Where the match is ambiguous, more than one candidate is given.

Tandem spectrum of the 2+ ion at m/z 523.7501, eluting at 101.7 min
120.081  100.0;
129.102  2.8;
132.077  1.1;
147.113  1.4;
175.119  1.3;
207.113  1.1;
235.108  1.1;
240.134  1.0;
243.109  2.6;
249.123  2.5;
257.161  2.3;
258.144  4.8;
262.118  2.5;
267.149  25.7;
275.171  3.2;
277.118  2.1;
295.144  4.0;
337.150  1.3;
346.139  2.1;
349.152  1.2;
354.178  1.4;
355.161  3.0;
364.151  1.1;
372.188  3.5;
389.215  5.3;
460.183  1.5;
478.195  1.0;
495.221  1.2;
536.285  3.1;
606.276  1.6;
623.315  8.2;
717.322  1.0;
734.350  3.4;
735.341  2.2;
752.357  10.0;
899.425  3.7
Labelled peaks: 147.113: y1 +K, 275.171: y2 +Q, 389.215: y3 +N, 536.285: y4 +F, 623.315: y5 +S, 752.357: y6 +E, 899.425: y7 +F, 295.144: b2 +FF, 129.102: y1-H2O, 257.161: y2-H2O, 258.144: y2-NH3, 372.188: y3-NH3, 734.350: y6-H2O, 267.149: a2, 207.113: internal SF-CO, 235.108: internal SF, 243.109: internal NQ, 249.123: internal FE-CO, 262.118: internal FN, 277.118: internal FE, 346.139: internal FES-H2O, 349.152: internal SFN, 364.151: internal FES, 478.195: internal ESFN, 120.081: imm F
Putative peptide: FFESFNQK - very high
Formula: C50H67N11O14; Error: -1.2 ppm; Intensity explained: 92%; Bond coverage: 7 of 7; From protein: dTDP-4-dehydrorhamnose 3,5-epimerase (rfbC, Q1LJS1); Residues: 28-35; Taxon: Cupriavidus metallidurans; Termini: one end was not made by the enzyme; Order not shown by the fragments: none

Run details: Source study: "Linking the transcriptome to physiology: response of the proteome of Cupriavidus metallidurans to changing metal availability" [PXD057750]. The sample comes from Cupriavidus metallidurans CH34. The sample: medium: Tris-buffered mineral salt medium with sodium gluconate. The proteins had been digested by trypsin. Spectra were recorded on Orbitrap Exploris 480 using HCD fragmentation.